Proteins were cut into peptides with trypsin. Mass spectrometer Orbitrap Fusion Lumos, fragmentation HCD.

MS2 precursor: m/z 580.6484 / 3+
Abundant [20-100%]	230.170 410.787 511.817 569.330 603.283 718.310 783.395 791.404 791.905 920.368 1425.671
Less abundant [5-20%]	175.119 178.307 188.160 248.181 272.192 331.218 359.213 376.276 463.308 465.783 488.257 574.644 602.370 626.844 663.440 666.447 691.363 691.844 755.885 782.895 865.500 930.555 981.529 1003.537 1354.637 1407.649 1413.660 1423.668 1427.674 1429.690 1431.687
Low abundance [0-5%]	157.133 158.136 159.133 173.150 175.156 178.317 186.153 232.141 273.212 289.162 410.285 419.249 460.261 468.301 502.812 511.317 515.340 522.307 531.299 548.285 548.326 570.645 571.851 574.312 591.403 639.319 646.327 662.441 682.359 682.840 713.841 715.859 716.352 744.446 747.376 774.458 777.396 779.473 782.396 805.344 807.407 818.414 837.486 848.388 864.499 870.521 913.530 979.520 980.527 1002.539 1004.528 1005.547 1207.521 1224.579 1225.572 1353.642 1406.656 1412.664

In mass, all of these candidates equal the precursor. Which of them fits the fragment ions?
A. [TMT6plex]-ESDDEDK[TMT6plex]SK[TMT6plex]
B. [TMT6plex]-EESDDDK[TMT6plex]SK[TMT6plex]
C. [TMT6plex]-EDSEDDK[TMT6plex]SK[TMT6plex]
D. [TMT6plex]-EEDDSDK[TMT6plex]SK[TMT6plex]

D, i.e. [TMT6plex]-EEDDSDK[TMT6plex]SK[TMT6plex]. How many b and y ions does each candidate match? 10 for A, 12 for B, 10 for C and 16 for D.

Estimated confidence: very strong
Explained peaks:
whole tag	230.17
a1	331.22
b1	359.21
y1	376.28
y3^2	410.79
a2	460.26
y2	463.31
y4^2	468.30
b2	488.26
y5-H2O^2	502.81
y5^2	511.82
y6^2	569.33
p-H2O^3	574.64
b3	603.28
y7^2	626.84
b7^2	639.32
y8-H2O^2	682.36
b8^2	682.84
y8^2	691.36
b4	718.31
b5	805.34
b6	920.37
Apparently also in the isolation window: [TMT6plex]-IATSAAANGR [z=2] - y1 175.12, y2 232.14, b3 515.34, b4 602.37, y7 646.33, b6 744.45, y8 747.38, y9 818.41